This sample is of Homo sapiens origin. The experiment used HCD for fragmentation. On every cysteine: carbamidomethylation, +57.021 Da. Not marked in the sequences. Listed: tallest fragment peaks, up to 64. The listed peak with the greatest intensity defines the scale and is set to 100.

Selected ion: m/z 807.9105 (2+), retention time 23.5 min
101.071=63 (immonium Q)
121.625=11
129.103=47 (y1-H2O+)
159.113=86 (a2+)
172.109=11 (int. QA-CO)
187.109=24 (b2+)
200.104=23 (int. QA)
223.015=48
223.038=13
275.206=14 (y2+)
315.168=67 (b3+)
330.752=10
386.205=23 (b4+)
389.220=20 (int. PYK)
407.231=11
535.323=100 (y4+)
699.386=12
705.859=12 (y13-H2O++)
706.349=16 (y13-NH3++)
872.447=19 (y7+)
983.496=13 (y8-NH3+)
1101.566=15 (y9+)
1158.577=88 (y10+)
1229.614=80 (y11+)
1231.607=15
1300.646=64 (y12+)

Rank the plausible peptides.
1. SVQAAGTQSSYPYKK (99%)

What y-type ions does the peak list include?
y2, y4, y7, y9, y10, y11 and y12.

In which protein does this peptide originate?
Ribokinase (RBKS, Q9H477), residues 301 to 315.

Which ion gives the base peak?
Assignment for m/z 535.323: y4+, i.e. the last 4 residues (PYKK), charge 1+.